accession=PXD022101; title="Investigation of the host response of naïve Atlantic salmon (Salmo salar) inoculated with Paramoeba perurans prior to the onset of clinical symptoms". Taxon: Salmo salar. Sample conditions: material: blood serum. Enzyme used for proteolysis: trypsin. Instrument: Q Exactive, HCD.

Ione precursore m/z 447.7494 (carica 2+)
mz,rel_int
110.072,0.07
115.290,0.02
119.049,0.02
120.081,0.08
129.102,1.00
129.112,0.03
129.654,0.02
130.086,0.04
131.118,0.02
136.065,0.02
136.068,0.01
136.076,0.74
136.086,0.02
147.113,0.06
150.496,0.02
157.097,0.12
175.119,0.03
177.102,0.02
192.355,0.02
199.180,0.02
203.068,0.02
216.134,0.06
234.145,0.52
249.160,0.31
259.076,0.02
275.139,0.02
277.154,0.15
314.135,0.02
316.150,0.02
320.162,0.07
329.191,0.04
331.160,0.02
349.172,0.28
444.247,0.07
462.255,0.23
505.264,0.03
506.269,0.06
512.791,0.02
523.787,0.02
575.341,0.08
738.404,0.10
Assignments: {"147.113": "y1", "234.145": "y2", "349.172": "y3", "462.255": "y4", "575.341": "y5", "738.404": "y6", "157.097": "b2", "320.162": "b3", "130.086": "y1-NH3", "216.134": "y2-H2O", "331.160": "y3-H2O", "444.247": "y4-H2O", "129.102": "a2", "203.068": "internal N[+0.9840]S", "249.160": "internal YI-CO", "277.154": "internal YI", "316.150": "internal LN[+0.9840]S", "505.264": "internal YILN[+0.9840]", "136.076": "Y immonium"}
Candidate peptides: {"GVYILN[+0.9840]SK": 0.99}
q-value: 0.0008 | Observed mass: 893.484 Da | Order taken from the database: G1-V2